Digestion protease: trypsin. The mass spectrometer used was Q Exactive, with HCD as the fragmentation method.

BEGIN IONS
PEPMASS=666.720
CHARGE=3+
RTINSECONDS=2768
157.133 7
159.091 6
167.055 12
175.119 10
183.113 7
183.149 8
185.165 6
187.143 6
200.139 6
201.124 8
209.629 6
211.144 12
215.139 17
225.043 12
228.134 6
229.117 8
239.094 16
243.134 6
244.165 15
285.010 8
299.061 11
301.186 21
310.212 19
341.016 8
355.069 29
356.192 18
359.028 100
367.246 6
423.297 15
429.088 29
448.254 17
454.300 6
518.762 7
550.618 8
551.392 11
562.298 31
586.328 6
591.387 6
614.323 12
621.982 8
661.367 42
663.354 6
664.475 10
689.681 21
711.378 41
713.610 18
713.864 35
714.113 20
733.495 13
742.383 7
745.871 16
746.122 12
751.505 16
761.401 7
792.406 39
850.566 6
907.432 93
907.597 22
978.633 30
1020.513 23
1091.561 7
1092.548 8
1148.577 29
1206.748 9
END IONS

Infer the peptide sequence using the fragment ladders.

The 3+ precursor at m/z 666.720 corresponds to a neutral mass of 1997.138 Da.

The y series is read from the C-terminus and starts from water plus a proton (19.018):
y2 244.165: +225.147 = a gap that may be K + P (this step gives no order)
y3 301.186: +57.021 = G
y4 448.254: +147.068 = F
y5 562.298: +114.044 = N
y6 661.367: +99.069 = V
y7 792.406: +131.039 = M
y8 907.432: +115.026 = D
y9 1020.513: +113.081 = L/I
y10 1091.561: +71.048 = A
y11 1148.577: +57.016 = G
Final y -> MH+: 849.57 = residues not identified by this step

b ladder as read from the N-terminus, with a proton (1.007) as the base:
b? 551.392: +550.385 = residues not identified by this step
b? 664.475: +113.083 = L/I
b? 751.505: +87.030 = S
b? 850.566: +99.061 = V
b? 907.597: +57.031 = G
b? 978.633: +71.036 = A
b? 1206.748: +228.115 = a gap that may be D + L/I, or E + V (this step gives no order)

Together the steps give <550.385>LSVGALDMVNFG<225.147>, with each open stretch written as its mass. I and L are not distinguished.

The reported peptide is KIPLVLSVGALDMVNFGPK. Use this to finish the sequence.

550.385: KIPLV, 550.384 by calculation
225.147: PK, 225.148 by calculation
Total: 1997.138 Da calculated, 1997.138 Da from the precursor.

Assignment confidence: high
Ion assignments: 183.113 int(LS-H2O), 183.149 int(IP-CO), 201.124 int(LS), 211.144 int(IP), 228.134 int(VGA), 229.117 int(LD), 244.165 y2, 301.186 y3, 310.212 int(PLV), 423.297 int(IPLV), 448.254 y4, 454.300 b9++, 551.392 b5, 562.298 y5, 586.328 y17+++, 661.367 y6, 664.475 b6, 733.495 b7-H2O, 751.505 b7, 792.406 y7, 850.566 b8, 907.432 y8, 907.597 b9, 978.633 b10, 1020.513 y9, 1091.561 y10, 1148.577 y11, 1206.748 b12